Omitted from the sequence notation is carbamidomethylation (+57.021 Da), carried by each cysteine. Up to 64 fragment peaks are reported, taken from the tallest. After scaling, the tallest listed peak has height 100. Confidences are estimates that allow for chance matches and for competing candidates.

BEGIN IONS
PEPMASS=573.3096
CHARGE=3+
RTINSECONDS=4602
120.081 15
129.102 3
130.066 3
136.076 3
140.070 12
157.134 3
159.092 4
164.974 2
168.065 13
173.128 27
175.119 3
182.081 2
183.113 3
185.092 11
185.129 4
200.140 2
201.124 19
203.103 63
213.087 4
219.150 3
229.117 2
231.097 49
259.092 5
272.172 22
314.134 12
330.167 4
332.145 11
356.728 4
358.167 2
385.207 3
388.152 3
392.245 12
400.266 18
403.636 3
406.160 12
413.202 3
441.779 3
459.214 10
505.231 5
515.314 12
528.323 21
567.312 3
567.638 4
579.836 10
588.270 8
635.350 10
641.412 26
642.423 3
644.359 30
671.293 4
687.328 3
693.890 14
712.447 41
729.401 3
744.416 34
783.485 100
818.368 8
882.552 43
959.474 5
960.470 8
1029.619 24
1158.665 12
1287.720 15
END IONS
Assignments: immonium F = 120.081, AL-CO internal = 157.134, TV-CO internal = 173.128, y1 = 175.119, TV-H2O internal = 183.113, AL internal = 185.129, TV internal = 201.124, a2 = 203.103, b2-H2O = 213.087, VE internal = 229.117, b2 = 231.097, EE internal = 259.092, y2 = 272.172, b3-H2O = 314.134, ETV internal = 330.167, b3 = 332.145, y6^2 = 356.728, EEF-H2O internal = 388.152, y7^2 = 392.245, y3 = 400.266, EEF internal = 406.160, b4-H2O = 413.202, y8^2 = 441.779, VEEF internal = 505.231, y9^2 = 515.314, y4 = 528.323, precursor-H2O^3 = 567.312, precursor-NH3^3 = 567.638, y10^2 = 579.836, y11-H2O^2 = 635.350, y5 = 641.412, y11^2 = 644.359, b6-H2O = 671.293, y12^2 = 693.890, y6 = 712.447, y13^2 = 744.416, y7 = 783.485, y8 = 882.552, y9 = 1029.619, y10 = 1158.665
Proposed peptide: TETVEEFVAALQKPR (0.99)
Modified residues: none
Chemical formula: C76H124N20O25
Precursor mass error: +1.3 ppm
Share of listed intensity explained: 84%
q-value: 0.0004
Residues whose order the peaks leave open: T1-E2

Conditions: Cleaved with trypsin. Fragmentation was carried out by HCD, with Q Exactive as the instrument.